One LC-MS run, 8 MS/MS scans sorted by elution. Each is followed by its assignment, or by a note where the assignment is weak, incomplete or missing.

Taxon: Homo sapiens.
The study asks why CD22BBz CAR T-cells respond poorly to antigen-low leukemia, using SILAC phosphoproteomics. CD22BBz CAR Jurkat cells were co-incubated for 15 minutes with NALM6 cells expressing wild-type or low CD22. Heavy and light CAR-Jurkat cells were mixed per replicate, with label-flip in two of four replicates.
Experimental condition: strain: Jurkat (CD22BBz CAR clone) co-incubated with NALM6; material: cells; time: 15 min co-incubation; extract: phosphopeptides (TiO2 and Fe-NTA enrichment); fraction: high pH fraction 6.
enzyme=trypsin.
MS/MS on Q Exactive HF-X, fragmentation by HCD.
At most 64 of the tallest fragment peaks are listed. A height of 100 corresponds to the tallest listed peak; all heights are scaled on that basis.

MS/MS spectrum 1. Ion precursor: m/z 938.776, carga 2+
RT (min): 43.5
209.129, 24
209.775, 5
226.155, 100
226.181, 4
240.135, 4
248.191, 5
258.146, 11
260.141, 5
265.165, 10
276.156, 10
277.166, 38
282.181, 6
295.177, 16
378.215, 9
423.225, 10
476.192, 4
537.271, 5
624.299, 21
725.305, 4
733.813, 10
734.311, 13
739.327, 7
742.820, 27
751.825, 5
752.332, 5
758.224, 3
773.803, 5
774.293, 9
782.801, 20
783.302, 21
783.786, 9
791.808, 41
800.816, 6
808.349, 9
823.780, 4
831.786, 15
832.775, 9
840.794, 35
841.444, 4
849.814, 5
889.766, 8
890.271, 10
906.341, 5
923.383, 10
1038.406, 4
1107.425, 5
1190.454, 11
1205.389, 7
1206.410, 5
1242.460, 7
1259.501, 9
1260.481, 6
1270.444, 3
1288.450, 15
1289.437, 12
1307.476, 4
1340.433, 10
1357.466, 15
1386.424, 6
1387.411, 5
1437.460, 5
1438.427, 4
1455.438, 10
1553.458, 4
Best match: KPS(ph)T(ph)S(ph)DDS(ph)DSNFEK [strong]
Calculated mass: 1875.5291 Da | Intensity explained: 33% | From protein: DNA topoisomerase 2-alpha (TOP2A, P11388)
Fragment assignments:
209.129,b2-17
226.155,b2
258.146,y2-18
276.156,y2
295.177,b3-98
423.225,y3
476.192,b4-98
537.271,y4
624.299,y5
739.327,y6
758.224,b6-98
808.349,y7-98
923.383,y8-98
1038.406,y9-98
1386.424,y11-98

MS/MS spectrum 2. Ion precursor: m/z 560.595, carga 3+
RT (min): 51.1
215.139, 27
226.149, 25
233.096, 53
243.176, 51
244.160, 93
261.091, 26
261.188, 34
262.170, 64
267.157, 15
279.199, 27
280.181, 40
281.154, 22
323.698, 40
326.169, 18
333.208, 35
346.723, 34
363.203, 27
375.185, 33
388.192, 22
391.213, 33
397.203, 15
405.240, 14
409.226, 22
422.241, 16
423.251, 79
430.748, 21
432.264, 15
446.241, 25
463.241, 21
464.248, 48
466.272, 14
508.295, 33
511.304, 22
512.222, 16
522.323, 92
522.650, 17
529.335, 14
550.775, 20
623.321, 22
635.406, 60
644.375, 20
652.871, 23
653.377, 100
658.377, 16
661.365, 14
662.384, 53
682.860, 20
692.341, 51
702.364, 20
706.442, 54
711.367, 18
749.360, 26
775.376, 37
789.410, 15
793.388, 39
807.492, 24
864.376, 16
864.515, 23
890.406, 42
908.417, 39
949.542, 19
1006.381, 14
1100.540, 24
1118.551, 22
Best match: MEK(+4)APIDTS(ph)DVEEK(+4) [strong]; alternatively MEK(+4)APIDT(ph)SDVEEK(+4) [very weak]
Calculated mass: 1678.7612 Da | Intensity explained: 32% | From protein: Exosome complex component RRP45 (EXOSC9, Q06265)
Fragment assignments, assuming the first:
233.096,a2
261.091,b2
262.170,y2-18
280.181,y2
281.154,b5^2
326.169,int(PID)
333.208,int(EK(+4)A)
391.213,y3-18
397.203,y7-98^2
409.226,y3
446.241,b4-18
464.248,b4
508.295,y4
623.321,y5
661.365,y12-98^2
692.341,y6-98
789.410,b7
793.388,y7-98
908.417,y8-98
1006.381,y8
1118.551,y10-98

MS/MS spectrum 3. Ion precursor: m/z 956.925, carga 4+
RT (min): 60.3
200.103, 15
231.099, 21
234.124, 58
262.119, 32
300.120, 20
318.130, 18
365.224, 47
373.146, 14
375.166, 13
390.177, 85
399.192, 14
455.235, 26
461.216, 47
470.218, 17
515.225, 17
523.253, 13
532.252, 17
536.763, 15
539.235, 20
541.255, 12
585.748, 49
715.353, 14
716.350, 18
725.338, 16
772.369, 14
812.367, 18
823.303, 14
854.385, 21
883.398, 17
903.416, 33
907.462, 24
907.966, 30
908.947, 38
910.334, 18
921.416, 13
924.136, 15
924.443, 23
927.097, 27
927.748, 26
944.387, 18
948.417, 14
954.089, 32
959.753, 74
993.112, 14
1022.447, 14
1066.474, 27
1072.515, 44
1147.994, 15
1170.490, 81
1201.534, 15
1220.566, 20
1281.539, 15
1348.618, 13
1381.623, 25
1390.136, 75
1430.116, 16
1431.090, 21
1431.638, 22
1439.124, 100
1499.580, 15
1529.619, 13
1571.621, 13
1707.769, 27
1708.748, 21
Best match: NFQAATESVPNSGNIHNGSLEQTEEPETSSHS(ph)PSR(+6) [weak]; alternatively NFQAATESVPNSGNIHNGSLEQTEEPETSS(ph)HSPSR(+6) [very weak]; alternatively NFQAATESVPNSGNIHNGSLEQTEEPETS(ph)SHSPSR(+6) [very weak]; alternatively NFQAATESVPNSGNIHNGSLEQTEEPET(ph)SSHSPSR(+6) [very weak]
From protein: Protein FAM193A (FAM193A, P78312)
Fragment assignments, assuming the first:
200.103,int(QA)
231.099,int(TE)
234.124,a2
262.119,b2
300.120,int(TES-18)
318.130,int(TES)
365.224,y3
373.146,int(NSGN)
390.177,b3
461.216,b4
515.225,b5-17
532.252,b5
536.763,y10-98^2
585.748,y10^2
944.387,y8
959.753,y26^3
1072.515,y10-98
1147.994,y20^2
1170.490,y10
1390.136,y26-98^2
1430.116,y26-18^2
1431.638,y13-98
1439.124,y26^2
1529.619,y13

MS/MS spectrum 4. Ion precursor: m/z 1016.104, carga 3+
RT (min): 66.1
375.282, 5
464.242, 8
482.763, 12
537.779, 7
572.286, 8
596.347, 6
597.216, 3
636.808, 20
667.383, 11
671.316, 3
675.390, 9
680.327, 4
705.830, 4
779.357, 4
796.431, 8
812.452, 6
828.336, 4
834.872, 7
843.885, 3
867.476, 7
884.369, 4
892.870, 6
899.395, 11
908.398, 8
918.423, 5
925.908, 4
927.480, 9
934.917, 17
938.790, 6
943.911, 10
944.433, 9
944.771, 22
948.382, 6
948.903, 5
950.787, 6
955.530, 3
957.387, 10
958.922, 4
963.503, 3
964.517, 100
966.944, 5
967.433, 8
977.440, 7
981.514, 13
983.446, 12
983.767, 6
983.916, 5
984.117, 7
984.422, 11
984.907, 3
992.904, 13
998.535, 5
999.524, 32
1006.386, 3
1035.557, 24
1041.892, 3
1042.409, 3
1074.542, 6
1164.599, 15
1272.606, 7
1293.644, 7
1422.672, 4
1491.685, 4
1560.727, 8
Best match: R(+6)VIGQDHDFS(ph)ESS(ph)EEEAPAEASSGALR(+6) [strong]; alternatively R(+6)VIGQDHDFS(ph)ES(ph)SEEEAPAEASSGALR(+6) [very weak]
Calculated mass: 3045.2793 Da | Intensity explained: 56% | From protein: Nuclear autoantigen Sp-100 (SP100, P23497)
Fragment assignments, assuming the first:
375.282,b3
464.242,b8^2
482.763,y10^2
537.779,b9^2
572.286,b10-98^2
596.347,y6
636.808,b11-98^2
667.383,y7
675.390,b6
680.327,b12-98^2
796.431,y8
812.452,b7
828.336,b14-98^2
867.476,y9
892.870,b15-98^2
927.480,b8
957.387,b16-98^2
964.517,y10
983.446,precursor-98^3
992.904,b17-98^2
1006.386,b16^2
1035.557,y11
1041.892,b17^2
1074.542,b9
1164.599,y12
1272.606,b11-98
1293.644,y13
1422.672,y14

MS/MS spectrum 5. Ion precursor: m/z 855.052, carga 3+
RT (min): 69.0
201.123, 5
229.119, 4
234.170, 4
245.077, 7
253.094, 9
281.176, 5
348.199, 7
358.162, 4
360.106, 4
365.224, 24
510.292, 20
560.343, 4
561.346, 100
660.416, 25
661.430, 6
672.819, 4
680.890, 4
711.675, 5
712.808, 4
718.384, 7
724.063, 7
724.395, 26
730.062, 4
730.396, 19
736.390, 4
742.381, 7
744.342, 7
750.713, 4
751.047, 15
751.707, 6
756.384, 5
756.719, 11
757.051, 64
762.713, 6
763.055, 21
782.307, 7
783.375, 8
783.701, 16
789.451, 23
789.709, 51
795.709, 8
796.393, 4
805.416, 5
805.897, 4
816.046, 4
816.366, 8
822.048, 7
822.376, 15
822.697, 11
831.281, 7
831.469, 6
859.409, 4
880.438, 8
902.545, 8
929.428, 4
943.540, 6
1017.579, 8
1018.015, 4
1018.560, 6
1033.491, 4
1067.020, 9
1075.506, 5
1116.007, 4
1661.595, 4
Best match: VADAK(+4)GDS(ph)ESEEDEDLEVPVPSR(+6) [moderate]; alternatively VADAK(+4)GDSES(ph)EEDEDLEVPVPSR(+6) [very weak]
From protein: cAMP-dependent protein kinase type II-alpha regulatory subunit (PRKAR2A, P13861)
Fragment assignments, assuming the first:
281.176,y5^2
348.199,y3-17
358.162,int(EDL)
360.106,int(DED)
365.224,y3
561.346,y5
660.416,y6
782.307,b15-98^2
789.451,y7
822.376,precursor-98^3
859.409,b9-98
902.545,y8
1017.579,y9
1661.595,b15

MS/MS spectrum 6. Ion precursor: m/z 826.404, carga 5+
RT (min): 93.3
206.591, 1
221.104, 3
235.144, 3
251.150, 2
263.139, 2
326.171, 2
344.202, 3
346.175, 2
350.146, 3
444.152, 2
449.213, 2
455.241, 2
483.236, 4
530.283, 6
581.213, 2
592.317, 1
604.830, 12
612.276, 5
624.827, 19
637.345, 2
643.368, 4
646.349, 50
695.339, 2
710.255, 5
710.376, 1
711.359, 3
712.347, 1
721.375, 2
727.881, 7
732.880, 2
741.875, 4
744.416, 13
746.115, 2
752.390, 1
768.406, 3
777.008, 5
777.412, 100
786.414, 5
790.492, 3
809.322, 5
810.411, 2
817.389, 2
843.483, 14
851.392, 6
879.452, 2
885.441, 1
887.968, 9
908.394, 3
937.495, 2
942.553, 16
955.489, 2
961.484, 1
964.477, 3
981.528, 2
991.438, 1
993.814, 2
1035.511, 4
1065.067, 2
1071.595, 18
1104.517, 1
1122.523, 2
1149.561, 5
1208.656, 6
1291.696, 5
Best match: LHIAEDDGIANPLDQETS(ph)PASVPNHESSPHVSQALLPR(+6) [moderate]; alternatively LHIAEDDGIANPLDQET(ph)SPASVPNHESSPHVSQALLPR(+6) [very weak]
From protein: Zinc finger E-box-binding homeobox 2 (ZEB2, O60315)
Fragment assignments, assuming the first:
251.150,b2
592.317,y16^3
710.376,y20^3
790.492,y7
851.392,b8
879.452,y16-17^2
885.441,y24^3
887.968,y16^2
937.495,y17^2
964.477,b9
991.438,b18-18^2
993.814,y27^3
1035.511,b10
1065.067,y20^2
1149.561,b11

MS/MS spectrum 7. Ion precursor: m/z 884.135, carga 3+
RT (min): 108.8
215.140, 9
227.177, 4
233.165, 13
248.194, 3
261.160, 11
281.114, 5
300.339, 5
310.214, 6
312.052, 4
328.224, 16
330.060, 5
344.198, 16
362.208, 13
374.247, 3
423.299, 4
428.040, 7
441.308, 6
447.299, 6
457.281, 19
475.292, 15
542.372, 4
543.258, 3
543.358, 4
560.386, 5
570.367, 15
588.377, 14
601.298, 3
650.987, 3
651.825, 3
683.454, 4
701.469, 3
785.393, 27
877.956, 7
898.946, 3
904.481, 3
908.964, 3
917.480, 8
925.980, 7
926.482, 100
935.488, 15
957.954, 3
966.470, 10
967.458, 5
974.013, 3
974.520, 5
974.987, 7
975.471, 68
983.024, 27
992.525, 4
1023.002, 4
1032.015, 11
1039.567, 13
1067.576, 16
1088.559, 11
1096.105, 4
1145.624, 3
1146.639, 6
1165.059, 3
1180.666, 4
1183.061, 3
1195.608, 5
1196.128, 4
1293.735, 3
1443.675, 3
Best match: FITLLLPGGAQTAVR(+6)PGS(ph)PSTSTMR(+6) [strong]
Calculated mass: 2649.3752 Da | Intensity explained: 73% | From protein: Transformation/transcription domain-associated protein (TRRAP, Q9Y4A5)
Fragment assignments:
215.140,int(IT)
227.177,int(LL)
233.165,a2
261.160,b2
310.214,int(ITL-18)
328.224,int(ITL)
344.198,b3-18
362.208,b3
441.308,int(ITLL)
447.299,a4
457.281,b4-18
475.292,b4
560.386,a5
570.367,b5-18
588.377,b5
683.454,b6-18
785.393,y7
877.956,y18-98^2
926.482,y19-98^2
966.470,y19-18^2
975.471,y19^2
983.024,y20-98^2
1023.002,y20-18^2
1032.015,y20^2
1039.567,y21-98^2
1088.559,y21^2
1096.105,y22-98^2
1146.639,y23-98^2

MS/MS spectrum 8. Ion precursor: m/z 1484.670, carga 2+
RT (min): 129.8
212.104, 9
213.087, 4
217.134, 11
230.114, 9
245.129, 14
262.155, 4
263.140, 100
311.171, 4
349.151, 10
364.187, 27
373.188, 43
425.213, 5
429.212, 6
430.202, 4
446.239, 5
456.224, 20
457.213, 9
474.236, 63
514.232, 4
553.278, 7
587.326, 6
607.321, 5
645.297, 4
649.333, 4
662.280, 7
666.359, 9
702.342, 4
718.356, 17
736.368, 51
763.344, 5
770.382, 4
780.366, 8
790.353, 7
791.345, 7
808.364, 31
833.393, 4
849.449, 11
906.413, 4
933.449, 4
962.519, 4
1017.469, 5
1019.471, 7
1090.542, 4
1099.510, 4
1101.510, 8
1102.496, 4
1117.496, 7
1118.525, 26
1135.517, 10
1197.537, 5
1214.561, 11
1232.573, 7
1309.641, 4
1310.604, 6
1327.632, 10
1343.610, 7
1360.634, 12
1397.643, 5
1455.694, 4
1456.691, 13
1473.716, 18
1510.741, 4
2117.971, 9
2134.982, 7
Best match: GQYYGGS(ph)LPNVNQIGSGTMDLPFQTPF [strong]
Calculated mass: 2967.3150 Da | Intensity explained: 69% | From protein: CREB-regulated transcription coactivator 1 (CRTC1, Q6UUV9) | Specificity: one end was not made by the enzyme
Fragment assignments:
212.104,int(PN)
230.114,int(QT)
245.129,y2-18
263.140,y2
311.171,int(PNV)
349.151,b3
364.187,y3
373.188,int(PFQ)
425.213,int(PNVN)
456.224,int(NVNQ)
457.213,int(MDLP)
474.236,y4-18
553.278,int(PNVNQ)
666.359,int(PNVNQI)
718.356,y6-18
736.368,y6
808.364,b8-98
849.449,y7
1118.525,b11-98
1232.573,b12-98
1360.634,b13-98
1397.643,y13
1473.716,b14-98
1510.741,y14
2134.982,b21-98